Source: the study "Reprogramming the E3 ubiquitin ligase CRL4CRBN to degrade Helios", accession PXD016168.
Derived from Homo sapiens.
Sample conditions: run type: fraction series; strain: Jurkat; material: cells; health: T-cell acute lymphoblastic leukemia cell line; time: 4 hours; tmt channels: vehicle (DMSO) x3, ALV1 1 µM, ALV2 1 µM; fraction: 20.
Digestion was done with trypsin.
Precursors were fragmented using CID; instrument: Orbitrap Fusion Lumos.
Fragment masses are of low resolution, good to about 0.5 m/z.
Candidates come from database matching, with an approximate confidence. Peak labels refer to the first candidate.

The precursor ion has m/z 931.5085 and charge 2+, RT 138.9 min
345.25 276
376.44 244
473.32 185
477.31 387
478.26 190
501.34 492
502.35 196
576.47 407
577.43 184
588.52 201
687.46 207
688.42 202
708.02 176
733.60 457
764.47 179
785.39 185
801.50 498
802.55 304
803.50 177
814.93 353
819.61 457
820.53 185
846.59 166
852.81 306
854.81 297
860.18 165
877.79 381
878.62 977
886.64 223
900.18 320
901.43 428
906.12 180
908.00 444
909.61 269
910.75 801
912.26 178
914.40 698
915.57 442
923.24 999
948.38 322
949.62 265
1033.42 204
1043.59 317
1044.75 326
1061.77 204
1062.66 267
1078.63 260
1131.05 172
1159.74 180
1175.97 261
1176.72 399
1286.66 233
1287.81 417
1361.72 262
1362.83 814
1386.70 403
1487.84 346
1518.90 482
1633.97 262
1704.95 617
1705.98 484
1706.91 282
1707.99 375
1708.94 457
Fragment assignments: 914.40 b6; 801.50 b5; 501.34 b3; 819.61 y5; 915.57 b6 isotope; 576.47 y3; 477.31 y2; 948.38 y6; 1043.59 b7; 802.55 b5 isotope; 345.25 b1; 1361.72 y9; 376.44 y1; 1286.66 b9; 886.64 a6; 687.46 b4; 1061.77 y7; 588.52 y8 2+; 502.35 b3 isotope; 820.53 y5 isotope; 473.32 a3; 577.43 y3 isotope
Putative peptide: (+229.16)-DGVWNLQ(+0.98)NEVTK(+229.16)
Reliability: fairly high, 85%
Other candidates: (+229.16)-DGVWNLQN(+0.98)EVTK(+229.16) (very low, 10%)
Too few site-determining ions to place the modification firmly.
Bonds covered: 9 of 11
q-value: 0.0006
Protein: Pre-mRNA-processing-splicing factor 8 (PRPF8, Q6P2Q9)
Location: 1211-1222
Precursor neutral mass: 1861.002 Da